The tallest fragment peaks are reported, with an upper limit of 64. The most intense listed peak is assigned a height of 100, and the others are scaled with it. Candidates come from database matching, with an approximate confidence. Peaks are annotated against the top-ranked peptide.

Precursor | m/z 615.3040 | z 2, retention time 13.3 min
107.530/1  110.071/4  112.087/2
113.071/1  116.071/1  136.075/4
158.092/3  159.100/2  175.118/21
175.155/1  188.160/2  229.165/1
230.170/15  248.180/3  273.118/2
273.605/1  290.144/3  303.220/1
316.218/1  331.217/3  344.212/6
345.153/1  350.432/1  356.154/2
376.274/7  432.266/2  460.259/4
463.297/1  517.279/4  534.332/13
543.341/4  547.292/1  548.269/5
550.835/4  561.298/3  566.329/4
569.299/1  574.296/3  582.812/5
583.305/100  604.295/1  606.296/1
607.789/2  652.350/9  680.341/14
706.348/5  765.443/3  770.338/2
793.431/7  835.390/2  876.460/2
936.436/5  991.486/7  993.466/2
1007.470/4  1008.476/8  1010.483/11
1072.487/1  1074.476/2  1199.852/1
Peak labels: 583.305 -> prec-CH4SO^2+, 175.118 -> y1, 230.170 -> whole tag, 680.341 -> b4, 652.350 -> a4, 991.486 -> b7-CH4SO, 793.431 -> b5, 706.348 -> y6-CH4SO, 460.259 -> b2, 517.279 -> b3, 136.075 -> immonium Y, 331.217 -> b1, 158.092 -> y1-NH3, 290.144 -> y2, 112.087 -> immonium R-NH3, 876.460 -> b6-CH4SO, 273.118 -> y2-NH3, 835.390 -> y7-CH4SO, 432.266 -> a2, 770.338 -> y6, 606.296 -> prec-H2O^2+, 303.220 -> a1
Possible identities: {"[TMT6plex]-TEGYLM[Oxidation]DR": 0.99}
Modified residues: a TMT 6/10/11-plex tag on the N-terminus and oxidation on M6; Elemental formula: C49[13C]4H85N12[15N]O18S; Calculated monoisotopic mass: 1228.5961 Da; Explained intensity: 64%; Cleavages seen: 7 of 7; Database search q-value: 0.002; Protein match: Leucine rich pentatricopeptide repeat containing (LRPPRC, A0A8V0ZKH6); Protein's organism: Gallus gallus; Observed mass: 1228.593 Da

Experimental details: Organism of origin: Gallus gallus. Sample conditions: strain: specific-pathogen-free chicken; material: bursa of Fabricius; fraction: 5. Enzyme: trypsin. Instrument: Q Exactive Plus; fragmentation: HCD.